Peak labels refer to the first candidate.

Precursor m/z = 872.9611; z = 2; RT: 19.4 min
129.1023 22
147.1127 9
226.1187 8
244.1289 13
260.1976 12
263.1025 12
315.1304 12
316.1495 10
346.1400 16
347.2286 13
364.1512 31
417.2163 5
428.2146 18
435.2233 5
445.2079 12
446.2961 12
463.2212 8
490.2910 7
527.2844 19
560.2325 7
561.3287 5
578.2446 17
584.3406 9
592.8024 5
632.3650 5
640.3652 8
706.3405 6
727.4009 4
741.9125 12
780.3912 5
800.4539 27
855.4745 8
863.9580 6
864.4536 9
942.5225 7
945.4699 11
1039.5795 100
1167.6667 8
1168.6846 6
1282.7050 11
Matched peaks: 1039.58 is y11+, 364.15 is b3+, 800.45 is y8+, 129.10 is y1-H2O+, 578.24 is b5+, 346.14 is b3-H2O+, 244.13 is internal DK, 260.20 is y2+, 445.21 is b4-H2O+, 741.91 is y15++, 263.10 is b2+, 1282.71 is y13+, 945.47 is b9+, 316.15 is internal DTV, 864.45 is precursor-NH3++, 147.11 is y1+, 584.34 is y12++, 1167.67 is y12+, 463.22 is b4+, 490.29 is y4+, 560.23 is b5-H2O+, 942.52 is y10+, 706.34 is b6+, 863.96 is precursor-H2O++, 592.80 is b12++, 632.37 is y6+, 435.22 is a4+, 561.33 is y5+
Peptide: FDTVDKPAAPAAATQ(+0.98)LK
Match confidence: 0.98
Formula: C78H125N19O26; Calculated monoisotopic mass: 1743.9043 Da; Cleavages seen: 12 of 16; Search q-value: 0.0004; Protein's organism: Methanococcus maripaludis

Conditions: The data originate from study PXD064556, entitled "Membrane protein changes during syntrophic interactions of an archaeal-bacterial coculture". Species in the dataset: Nitratidesulfovibrio vulgaris str. Hildenborough and Methanococcus maripaludis S2. Recorded for this sample: treatment: monoculture; material: whole cells; medium: CCMA medium, anaerobic, 37 °C; time: stationary phase. Proteins were proteolysed with trypsin. Which instrument and fragmentation? Orbitrap Exploris 480 and HCD.